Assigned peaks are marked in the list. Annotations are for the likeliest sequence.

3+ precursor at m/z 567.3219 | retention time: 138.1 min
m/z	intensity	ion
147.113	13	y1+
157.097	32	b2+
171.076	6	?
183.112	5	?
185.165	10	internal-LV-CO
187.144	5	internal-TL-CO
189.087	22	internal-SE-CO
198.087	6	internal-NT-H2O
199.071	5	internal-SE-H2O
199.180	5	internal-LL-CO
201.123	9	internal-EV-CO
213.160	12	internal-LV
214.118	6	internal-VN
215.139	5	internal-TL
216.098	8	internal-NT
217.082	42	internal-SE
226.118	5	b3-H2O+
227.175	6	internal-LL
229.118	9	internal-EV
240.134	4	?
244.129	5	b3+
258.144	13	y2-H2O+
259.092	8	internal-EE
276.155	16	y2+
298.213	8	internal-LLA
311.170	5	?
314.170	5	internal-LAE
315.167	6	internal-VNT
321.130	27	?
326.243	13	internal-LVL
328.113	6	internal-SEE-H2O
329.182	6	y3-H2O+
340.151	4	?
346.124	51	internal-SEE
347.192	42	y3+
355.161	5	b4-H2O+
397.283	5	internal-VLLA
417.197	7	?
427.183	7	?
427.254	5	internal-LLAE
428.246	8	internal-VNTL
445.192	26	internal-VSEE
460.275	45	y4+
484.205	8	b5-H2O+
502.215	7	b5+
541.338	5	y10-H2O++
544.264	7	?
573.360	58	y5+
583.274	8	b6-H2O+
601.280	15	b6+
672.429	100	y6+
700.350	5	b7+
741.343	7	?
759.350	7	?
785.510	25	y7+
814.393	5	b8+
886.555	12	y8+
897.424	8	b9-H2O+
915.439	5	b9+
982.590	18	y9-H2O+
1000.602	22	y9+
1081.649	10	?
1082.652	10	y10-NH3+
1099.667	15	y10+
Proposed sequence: GVSEEVVNTLVLLAEK - firm, 99%
Modifications: none
Error: +2.1 ppm
Explained intensity: 89%
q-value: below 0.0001
Residues the ladder does not order: G1-V2

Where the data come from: Enzyme: trypsin. Fragmentation: HCD.